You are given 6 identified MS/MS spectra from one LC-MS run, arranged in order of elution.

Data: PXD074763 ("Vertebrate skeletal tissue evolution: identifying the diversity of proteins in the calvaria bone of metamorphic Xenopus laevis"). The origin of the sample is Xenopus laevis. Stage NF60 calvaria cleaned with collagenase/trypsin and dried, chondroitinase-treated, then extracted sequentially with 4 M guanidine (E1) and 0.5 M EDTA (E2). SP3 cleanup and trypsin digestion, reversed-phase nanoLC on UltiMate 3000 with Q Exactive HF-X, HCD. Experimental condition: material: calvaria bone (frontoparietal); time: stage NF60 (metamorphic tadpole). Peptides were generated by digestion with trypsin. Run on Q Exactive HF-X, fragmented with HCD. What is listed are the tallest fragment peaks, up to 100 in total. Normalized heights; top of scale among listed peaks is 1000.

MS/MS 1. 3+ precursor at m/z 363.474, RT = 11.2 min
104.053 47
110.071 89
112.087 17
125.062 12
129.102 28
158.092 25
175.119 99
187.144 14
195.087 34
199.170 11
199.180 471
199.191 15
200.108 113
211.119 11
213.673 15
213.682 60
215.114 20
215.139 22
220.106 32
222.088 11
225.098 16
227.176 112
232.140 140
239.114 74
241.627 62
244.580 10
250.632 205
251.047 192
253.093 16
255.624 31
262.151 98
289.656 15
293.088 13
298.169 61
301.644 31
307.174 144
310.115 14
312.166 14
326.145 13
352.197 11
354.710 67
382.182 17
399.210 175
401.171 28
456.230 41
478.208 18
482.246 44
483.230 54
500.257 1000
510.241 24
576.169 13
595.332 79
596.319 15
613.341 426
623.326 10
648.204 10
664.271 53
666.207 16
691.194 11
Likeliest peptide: DGDHGEDMGR
How sure: high
Chemical formula: C40H61N15O19S
Backbone bonds with an ion: 5 of 9
Fragment ions:
232.140: y2
175.119: y1
110.071: imm. H
664.271: y6
104.053: imm. M
401.171: y7²⁺
158.092: y1-NH3
215.114: y2-NH3
478.208: y4
112.087: imm. R-NH3

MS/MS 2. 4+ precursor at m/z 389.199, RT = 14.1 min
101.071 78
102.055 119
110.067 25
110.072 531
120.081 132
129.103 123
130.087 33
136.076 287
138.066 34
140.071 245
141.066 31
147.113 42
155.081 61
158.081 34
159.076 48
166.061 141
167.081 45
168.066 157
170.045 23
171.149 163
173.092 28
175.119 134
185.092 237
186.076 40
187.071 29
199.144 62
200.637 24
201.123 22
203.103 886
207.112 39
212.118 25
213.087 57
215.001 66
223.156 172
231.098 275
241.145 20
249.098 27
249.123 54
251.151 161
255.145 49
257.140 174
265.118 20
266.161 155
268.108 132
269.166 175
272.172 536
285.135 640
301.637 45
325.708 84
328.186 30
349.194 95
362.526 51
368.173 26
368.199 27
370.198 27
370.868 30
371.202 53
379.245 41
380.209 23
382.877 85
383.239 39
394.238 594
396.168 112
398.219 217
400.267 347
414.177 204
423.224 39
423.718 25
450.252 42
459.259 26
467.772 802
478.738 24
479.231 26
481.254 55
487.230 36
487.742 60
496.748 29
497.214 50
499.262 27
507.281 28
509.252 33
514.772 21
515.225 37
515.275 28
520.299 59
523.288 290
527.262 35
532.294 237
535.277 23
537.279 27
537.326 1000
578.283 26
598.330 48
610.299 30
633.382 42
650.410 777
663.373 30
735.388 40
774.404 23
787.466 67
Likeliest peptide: VVEAYEQHVQSHK
How sure: high
Chemical formula: C68H104N20O22
Backbone bonds with an ion: 9 of 12
Fragment ions:
110.072: imm. H
136.076: imm. Y
171.149: a2
266.161: y2-H2O
129.103: y1-H2O
102.055: imm. E
101.071: imm. Q
199.144: b2
487.742: y8-H2O²⁺
481.254: y4-H2O
371.202: y3
598.330: y5
147.113: y1
735.388: y6
423.224: y7-H2O²⁺
130.087: y1-NH3
328.186: b3
496.748: y8²⁺
368.199: y6²⁺
499.262: y4
578.283: y9²⁺
423.718: y7-NH3²⁺
Likely also present: TEFHIHKPR (3+, m/z 388.88): y1 175.119, b2 231.098, y2 272.172, y3 400.267, b4 515.225, y4 537.326, y5 650.410, y6 787.466

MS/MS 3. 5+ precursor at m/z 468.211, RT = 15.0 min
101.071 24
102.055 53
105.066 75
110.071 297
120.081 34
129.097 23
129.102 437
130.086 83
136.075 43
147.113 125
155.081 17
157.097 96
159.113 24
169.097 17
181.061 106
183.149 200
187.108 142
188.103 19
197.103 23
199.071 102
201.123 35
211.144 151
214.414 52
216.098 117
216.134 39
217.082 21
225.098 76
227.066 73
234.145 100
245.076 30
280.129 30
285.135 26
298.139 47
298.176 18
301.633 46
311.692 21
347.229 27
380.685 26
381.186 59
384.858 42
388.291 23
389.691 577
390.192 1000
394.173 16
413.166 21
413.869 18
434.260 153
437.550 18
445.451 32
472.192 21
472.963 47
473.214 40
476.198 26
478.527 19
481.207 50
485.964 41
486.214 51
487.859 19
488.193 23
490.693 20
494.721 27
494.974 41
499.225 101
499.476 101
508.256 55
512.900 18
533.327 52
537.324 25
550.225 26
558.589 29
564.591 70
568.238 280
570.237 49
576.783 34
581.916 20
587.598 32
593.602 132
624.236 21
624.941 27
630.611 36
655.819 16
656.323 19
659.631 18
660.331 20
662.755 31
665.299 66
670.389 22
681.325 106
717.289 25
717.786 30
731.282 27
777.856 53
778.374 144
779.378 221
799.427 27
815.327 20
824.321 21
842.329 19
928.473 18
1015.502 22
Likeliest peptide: EDVSQSHEDASHSEEHVSLSK
How sure: very high
Chemical formula: C94H145N29O41
Backbone bonds with an ion: 17 of 20
Fragment ions:
129.102: y1-H2O
110.071: imm. H
434.260: y4
593.602: y16³⁺
147.113: y1
234.145: y2
130.086: y1-NH3
227.066: b2-H2O
564.591: y15³⁺
665.299: y18³⁺
508.256: y9²⁺
777.856: y14²⁺
102.055: a1
533.327: y5
384.858: y10³⁺
216.134: y2-H2O
576.783: y10²⁺
245.076: b2
347.229: y3
799.427: y7
101.071: imm. Q
1015.502: y9
670.389: y6
413.166: b4-H2O
217.082: a2
656.323: y12²⁺ M+1
437.550: y12³⁺
413.869: y11³⁺
928.473: y8
655.819: y12²⁺

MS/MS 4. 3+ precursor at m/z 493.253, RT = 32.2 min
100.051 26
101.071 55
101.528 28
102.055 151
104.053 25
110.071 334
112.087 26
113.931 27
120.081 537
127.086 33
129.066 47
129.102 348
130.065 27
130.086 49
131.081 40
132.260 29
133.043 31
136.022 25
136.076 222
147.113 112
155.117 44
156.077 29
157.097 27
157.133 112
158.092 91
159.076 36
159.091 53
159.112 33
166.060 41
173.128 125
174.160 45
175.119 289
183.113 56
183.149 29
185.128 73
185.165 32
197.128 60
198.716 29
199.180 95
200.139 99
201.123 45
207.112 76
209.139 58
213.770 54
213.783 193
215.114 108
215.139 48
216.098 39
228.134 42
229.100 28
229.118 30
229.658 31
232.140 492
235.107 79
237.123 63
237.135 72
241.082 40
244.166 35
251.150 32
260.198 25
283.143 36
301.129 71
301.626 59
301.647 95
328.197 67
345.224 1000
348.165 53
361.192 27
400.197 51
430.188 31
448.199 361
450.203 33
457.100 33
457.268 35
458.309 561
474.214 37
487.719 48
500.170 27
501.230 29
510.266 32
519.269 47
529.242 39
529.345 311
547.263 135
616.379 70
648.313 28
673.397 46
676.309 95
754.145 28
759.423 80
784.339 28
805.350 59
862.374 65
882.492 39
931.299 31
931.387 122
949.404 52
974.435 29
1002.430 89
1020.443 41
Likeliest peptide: FYHVEEGSALLGR
How sure: very high
Chemical formula: C67H100N18O20
Backbone bonds with an ion: 10 of 12
Fragment ions:
345.224: y3
458.309: y4
120.081: imm. F
232.140: y2
448.199: b3
110.071: imm. H
529.345: y5
175.119: y1
136.076: imm. Y
102.055: imm. E
547.263: b4
931.387: b8-H2O
157.133: internal AL-CO
215.114: y2-NH3
676.309: b5
158.092: y1-NH3
1002.430: b9-H2O
185.128: internal AL
237.135: internal HV
301.129: internal YH
616.379: y6
328.197: y3-NH3
862.374: b7
805.350: b6
209.139: internal HV-CO
949.404: b8
400.197: internal YHV
519.269: a4
673.397: y7
201.123: internal VE-CO
1020.443: b9
131.081: internal SA-CO
529.242: internal YHVE
216.098: internal GSA
159.076: internal SA
283.143: a2
430.188: b3-H2O
229.658: y4²⁺
229.118: internal VE
648.313: a5
112.087: imm. R-NH3

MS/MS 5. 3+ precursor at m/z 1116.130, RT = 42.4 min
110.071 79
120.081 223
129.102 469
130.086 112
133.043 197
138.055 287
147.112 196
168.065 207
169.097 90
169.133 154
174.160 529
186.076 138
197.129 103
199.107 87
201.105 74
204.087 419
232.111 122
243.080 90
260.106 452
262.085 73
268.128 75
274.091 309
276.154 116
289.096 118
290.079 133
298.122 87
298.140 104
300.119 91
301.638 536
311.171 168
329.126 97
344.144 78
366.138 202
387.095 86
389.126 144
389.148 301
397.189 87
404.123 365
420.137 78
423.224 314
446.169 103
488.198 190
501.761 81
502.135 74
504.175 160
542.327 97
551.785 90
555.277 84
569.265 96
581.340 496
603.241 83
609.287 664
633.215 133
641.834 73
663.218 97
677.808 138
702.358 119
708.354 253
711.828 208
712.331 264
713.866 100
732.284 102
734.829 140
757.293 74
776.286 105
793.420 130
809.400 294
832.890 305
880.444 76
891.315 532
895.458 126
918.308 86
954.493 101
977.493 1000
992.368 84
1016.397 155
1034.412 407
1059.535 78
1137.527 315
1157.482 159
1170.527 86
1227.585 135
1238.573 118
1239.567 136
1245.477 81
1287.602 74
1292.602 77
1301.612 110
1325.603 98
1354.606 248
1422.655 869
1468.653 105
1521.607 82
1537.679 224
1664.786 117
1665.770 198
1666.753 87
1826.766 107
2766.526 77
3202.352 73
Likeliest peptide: VC[Carbamidomethyl]EVDESNTPMC[Carbamidomethyl]VC[Carbamidomethyl]QDPSTC[Carbamidomethyl]PATVGEFEK
How sure: very high
Chemical formula: C135H212N36O53S5
Backbone bonds with an ion: 19 of 28
Taxon: Xenopus laevis
Fragment ions:
977.493: y9
1422.655: y13
609.287: y5
129.102: y1-H2O
260.106: b2
1034.412: b9
404.123: internal C[Carbamidomethyl]QD
1137.527: y10
423.224: y3
389.148: b3
809.400: y7
712.331: y13²⁺ M+1
708.354: y6
1537.679: y14
120.081: imm. F
711.828: y13²⁺
133.043: imm. C(cam)
147.112: y1
488.198: internal PMC[Carbamidomethyl]V
504.175: internal C[Carbamidomethyl]EVD
1016.397: b9-H2O
1239.567: y11 M+1
232.111: a2
1238.573: y11
276.154: y2
130.086: y1-NH3
776.286: internal PMC[Carbamidomethyl]VC[Carbamidomethyl]Q
446.169: internal PSTC[Carbamidomethyl]
732.284: b6
1325.603: y12
329.126: internal C[Carbamidomethyl]PA
569.265: y10²⁺
300.119: internal DPS
555.277: internal PATVGE
603.241: b5
1521.607: b13
1245.477: b11-NH3
344.144: internal EVD
420.137: internal C[Carbamidomethyl]VC[Carbamidomethyl]
880.444: y8

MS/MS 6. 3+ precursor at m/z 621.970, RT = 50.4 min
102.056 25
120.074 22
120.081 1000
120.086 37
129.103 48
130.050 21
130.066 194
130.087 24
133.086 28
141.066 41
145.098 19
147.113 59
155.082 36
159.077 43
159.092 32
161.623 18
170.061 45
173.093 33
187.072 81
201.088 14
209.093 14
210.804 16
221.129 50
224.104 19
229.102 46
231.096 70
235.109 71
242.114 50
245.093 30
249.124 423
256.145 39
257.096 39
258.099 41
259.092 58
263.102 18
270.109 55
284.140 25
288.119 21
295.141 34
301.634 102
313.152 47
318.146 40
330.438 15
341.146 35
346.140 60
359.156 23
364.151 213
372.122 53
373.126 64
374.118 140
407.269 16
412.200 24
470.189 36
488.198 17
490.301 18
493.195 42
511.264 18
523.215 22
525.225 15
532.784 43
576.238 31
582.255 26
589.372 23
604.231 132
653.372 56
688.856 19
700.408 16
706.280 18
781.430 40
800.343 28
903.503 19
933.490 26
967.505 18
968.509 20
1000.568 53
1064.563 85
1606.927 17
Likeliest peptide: GETAEPGSAPWQVM[Oxidation]LFK
How sure: very high
Chemical formula: C84H126N20O26S
Backbone bonds with an ion: 10 of 16
Taxon: Xenopus laevis
Fragment ions:
120.081: imm. F
1064.563: y8
187.072: b2
147.113: y1
653.372: y5
270.109: b3-H2O
1000.568: y8-CH4SO
242.114: internal PGS
129.103: y1-H2O
313.152: internal PGSA
159.077: a2
532.784: y8²⁺
781.430: y6
470.189: b5-H2O
341.146: b4-H2O
159.092: imm. W
800.343: b9
102.056: imm. E
412.200: internal PWQ
130.087: y1-NH3
589.372: y5-CH4SO
359.156: b4
288.119: b3
968.509: y7 M+1
224.104: internal PGS-H2O
688.856: y12²⁺
967.505: y7
511.264: internal PWQV
490.301: y4-CH4SO
488.198: b5
407.269: y3